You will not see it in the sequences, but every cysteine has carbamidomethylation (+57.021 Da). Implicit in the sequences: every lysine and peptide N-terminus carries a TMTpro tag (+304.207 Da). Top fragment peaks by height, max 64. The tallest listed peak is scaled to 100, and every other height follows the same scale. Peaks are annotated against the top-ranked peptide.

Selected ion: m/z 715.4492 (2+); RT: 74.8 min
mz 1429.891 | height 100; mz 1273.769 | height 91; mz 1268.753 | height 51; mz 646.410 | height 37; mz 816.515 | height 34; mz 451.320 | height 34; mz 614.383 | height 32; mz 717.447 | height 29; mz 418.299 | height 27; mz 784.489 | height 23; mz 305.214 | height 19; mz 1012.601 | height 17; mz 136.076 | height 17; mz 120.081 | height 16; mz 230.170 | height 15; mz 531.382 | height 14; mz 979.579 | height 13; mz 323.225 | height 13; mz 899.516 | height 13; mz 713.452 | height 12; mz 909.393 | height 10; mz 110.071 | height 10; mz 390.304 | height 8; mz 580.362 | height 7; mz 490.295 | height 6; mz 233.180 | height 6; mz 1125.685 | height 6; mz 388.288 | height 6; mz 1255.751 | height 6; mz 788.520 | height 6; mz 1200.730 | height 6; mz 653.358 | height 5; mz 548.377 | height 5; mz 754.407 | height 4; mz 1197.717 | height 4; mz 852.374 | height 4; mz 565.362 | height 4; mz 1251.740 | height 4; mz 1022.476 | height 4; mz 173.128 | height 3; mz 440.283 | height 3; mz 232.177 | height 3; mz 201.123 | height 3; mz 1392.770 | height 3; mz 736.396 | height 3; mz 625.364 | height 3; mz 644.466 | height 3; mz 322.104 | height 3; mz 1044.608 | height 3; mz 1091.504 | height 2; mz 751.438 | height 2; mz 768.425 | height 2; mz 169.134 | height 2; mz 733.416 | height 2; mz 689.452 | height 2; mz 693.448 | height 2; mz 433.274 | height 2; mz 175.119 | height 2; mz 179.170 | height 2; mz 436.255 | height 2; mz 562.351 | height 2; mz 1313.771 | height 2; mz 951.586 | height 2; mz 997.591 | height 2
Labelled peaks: 451.320: y1, 614.383: y2, 713.452: y3, 784.489: y4, 899.516: y5, 1012.601: y6, 418.299: b1, 531.382: b2, 646.410: b3, 717.447: b4, 816.515: b5, 979.579: b6, 390.304: a1, 689.452: a4, 788.520: a5, 951.586: a6, 1429.891: precursor, 136.076: imm(Y), 305.214: intact tag
Proposed peptides:
- LLDAVYK (weak)
- ILDAVYK (weak)
Observed mass: 1428.884 Da

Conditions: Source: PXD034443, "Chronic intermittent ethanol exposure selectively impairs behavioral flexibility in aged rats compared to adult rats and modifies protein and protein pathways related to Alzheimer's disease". This one is from Rattus norvegicus. Recorded for this sample: material: hippocampus; time: young adult (8 weeks old at start); tmt mix: ethanol gavage and water gavage rats; fraction: 14. Digested with trypsin. The measurements were made on Q Exactive HF.